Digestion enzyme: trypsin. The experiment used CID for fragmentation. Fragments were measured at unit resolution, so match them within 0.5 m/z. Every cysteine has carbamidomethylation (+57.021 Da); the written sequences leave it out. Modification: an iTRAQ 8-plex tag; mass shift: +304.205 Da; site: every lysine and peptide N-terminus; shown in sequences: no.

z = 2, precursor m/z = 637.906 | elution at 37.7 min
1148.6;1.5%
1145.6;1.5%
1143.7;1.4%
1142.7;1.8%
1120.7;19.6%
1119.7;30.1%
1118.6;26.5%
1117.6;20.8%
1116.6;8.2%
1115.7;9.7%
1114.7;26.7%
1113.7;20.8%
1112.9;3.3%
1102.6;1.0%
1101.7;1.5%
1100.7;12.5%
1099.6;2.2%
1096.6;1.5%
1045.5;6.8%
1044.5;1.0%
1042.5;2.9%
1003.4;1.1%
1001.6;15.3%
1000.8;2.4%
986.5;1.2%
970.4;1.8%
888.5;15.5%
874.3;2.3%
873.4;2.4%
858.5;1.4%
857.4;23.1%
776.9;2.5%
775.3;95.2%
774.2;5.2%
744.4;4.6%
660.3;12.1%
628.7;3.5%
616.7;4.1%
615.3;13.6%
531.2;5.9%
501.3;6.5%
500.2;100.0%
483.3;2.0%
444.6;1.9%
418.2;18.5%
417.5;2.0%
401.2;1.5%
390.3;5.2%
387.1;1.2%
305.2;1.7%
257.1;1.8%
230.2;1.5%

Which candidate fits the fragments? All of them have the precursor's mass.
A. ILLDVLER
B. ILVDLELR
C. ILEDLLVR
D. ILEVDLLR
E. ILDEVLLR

Option: C; peptide: ILEDLLVR. The b and y ion matches total 7 for A, 7 for B, 12 for C, 9 for D and 9 for E.

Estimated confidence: 0.99
Explained peaks: 390.3 -> a1; 418.2 -> b1; 500.2 -> y4; 501.3 -> y4 isotope; 531.2 -> b2; 615.3 -> y5; 628.7 -> precursor-H2O++; 660.3 -> b3; 744.4 -> y6; 775.3 -> b4; 857.4 -> y7; 858.5 -> y7 isotope; 888.5 -> b5; 1001.6 -> b6; 1100.7 -> b7; 1101.7 -> b7 isotope